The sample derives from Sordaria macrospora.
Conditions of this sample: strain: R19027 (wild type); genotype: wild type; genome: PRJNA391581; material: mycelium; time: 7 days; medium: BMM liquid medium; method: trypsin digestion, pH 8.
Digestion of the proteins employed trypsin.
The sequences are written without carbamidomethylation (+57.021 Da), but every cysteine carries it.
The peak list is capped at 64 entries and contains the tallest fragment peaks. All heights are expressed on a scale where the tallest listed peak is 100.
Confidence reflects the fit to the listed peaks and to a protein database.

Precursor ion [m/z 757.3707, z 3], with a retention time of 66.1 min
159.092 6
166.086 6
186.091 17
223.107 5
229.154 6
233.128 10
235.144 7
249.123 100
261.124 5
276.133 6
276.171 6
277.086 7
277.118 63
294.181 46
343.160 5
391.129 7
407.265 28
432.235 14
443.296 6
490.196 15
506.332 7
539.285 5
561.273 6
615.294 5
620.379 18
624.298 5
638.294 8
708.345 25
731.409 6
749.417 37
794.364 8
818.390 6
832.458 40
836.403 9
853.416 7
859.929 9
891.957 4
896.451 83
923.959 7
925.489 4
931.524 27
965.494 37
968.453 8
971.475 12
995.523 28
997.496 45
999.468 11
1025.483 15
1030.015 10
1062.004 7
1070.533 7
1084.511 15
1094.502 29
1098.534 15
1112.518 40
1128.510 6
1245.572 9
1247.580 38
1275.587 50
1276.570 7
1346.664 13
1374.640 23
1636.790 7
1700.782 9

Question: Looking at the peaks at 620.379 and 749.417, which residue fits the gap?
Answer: Subtraction gives 129.038, which matches the residue mass of glutamate (E) (129.043).

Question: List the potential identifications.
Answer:
1) FEFQRPYGSYVM[+15.9949]ENVLFK, near certain, 99%

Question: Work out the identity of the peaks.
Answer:
mz,ion
233.128,internal PY-CO
249.123,a2+
261.124,internal PY
276.133,internal FQ
276.171,y2-H2O+
277.086,internal M[+15.9949]E
277.118,b2+
294.181,y2+
343.160,internal ENV
391.129,internal M[+15.9949]EN
407.265,y3+
432.235,internal FQR
490.196,internal VM[+15.9949]EN
506.332,y4+
620.379,y5+
638.294,b10++
708.345,b5+
731.409,y6-H2O+
749.417,y6+
832.458,y7-CH4SO+
859.929,y14++
891.957,y15-CH4SO++
896.451,y7+
923.959,y15++
931.524,y8-CH4SO+
965.494,y16-CH4SO++
968.453,b7+
995.523,y8+
997.496,y16++
1025.483,b8+
1030.015,y17-CH4SO++
1062.004,y17++
1094.502,b9-H2O+
1112.518,b9+
1247.580,a10+
1275.587,b10+
1374.640,b11+

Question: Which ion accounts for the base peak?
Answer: Peak at m/z 249.123, assigned a2+: the first 2 residues (FE), charge 1+, minus CO.

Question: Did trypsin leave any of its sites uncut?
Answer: Zero.

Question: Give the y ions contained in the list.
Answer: y2, y3, y4, y5, y6, y7, y8, y14, y15, y16 and y17.